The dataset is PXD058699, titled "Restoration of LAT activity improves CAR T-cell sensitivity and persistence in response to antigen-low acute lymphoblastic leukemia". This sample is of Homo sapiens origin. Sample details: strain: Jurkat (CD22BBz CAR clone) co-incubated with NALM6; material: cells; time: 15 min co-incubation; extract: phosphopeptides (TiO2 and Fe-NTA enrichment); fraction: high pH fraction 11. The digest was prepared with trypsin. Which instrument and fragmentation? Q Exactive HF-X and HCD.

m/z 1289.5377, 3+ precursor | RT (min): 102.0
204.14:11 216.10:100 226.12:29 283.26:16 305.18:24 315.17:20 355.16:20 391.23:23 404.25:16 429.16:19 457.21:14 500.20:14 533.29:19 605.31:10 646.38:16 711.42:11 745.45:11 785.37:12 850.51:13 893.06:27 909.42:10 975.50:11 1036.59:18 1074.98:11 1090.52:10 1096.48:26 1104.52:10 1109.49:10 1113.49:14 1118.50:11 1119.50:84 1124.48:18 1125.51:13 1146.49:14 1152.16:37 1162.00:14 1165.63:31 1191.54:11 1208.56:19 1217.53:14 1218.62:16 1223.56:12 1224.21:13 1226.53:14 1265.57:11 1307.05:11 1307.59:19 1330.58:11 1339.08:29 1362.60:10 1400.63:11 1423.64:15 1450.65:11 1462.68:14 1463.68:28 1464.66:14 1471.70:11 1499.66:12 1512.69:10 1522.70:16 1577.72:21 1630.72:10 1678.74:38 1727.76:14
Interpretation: SQVPPFDSHEVAEVGFS[Phospho]S[Phospho]NDDEDKDDDVIEVTGK - 0.98
Monoisotopic mass: 3865.5769 Da
Matched intensity: 32%
From protein: Helicase ARIP4 (RAD54L2, Q9Y4B4)
Taxon: Homo sapiens
Measured neutral mass: 3865.591 Da
Order taken from the database: S1-Q2, P4-E10, A12-E13, G15-D20, E22-D23, G33-K34
Marked peaks: 204.14 = y2 | 305.18 = y3 | 404.25 = y4 | 533.29 = y5 | 646.38 = y6 | 745.45 = y7 | 975.50 = y9 | 1090.52 = y10 | 1218.62 = y11 | 1462.68 = y13 | 1577.72 = y14 | 216.10 = b2 | 315.17 = b3 | 1124.48 = b10 | 1223.56 = b11 | 1423.64 = b13 | 1522.70 = b14 | 1727.76 = y31-98^2 | 457.21 = int PPFD